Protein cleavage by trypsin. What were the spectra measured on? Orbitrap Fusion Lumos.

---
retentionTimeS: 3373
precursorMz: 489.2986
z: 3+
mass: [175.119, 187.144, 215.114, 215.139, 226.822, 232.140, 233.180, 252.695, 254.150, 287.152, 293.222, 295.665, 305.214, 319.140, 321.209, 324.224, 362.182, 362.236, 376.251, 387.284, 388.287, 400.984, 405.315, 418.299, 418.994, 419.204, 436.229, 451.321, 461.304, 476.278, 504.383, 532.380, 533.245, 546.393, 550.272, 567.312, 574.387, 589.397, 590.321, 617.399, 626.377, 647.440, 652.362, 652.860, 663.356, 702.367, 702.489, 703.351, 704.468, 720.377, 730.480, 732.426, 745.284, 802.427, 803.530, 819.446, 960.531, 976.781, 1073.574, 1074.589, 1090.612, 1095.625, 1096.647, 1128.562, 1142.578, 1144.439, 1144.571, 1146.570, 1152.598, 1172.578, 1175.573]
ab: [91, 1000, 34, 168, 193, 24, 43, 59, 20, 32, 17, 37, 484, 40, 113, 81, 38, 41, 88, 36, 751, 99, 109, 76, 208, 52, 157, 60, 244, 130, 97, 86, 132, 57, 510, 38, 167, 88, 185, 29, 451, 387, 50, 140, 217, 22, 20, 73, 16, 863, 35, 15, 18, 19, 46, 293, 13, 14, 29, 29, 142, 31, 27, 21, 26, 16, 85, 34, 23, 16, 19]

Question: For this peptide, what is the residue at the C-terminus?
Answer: R, arginine.

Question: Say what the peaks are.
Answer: y(1) (175.119); a(2) (187.144); y(2)-NH3 (215.114); b(2) (215.139); y(2) (232.140); tag ion (305.214); internal-NGF (319.140); b(3) 2+ (324.224); y(3)-NH3 (362.182); y(4)-NH3 (419.204); y(4) (436.229); internal-K[TMTpro]V-CO (504.383); internal-K[TMTpro]V (532.380); y(5)-NH3 (533.245); internal-IK[TMTpro] (546.393); y(5) (550.272); internal-K[TMTpro]VG (589.397); y(9) 2+ (626.377); b(3) (647.440); y(6) (663.356); y(7)-NH3 (703.351); y(7) (720.377); b(5) (803.530); y(8) (819.446)

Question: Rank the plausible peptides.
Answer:
1. TIK[TMTpro]VGINGFGR	99%

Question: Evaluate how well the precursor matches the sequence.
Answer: Theoretical m/z 489.2985; mass error +0.2 ppm.

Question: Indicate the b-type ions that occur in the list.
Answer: b2, b3 and b5.

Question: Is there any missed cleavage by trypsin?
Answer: n = 1; after K3.

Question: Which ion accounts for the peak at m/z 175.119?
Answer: The signal at m/z 175.119 corresponds to y(1), namely the last residue (R), charge 1+.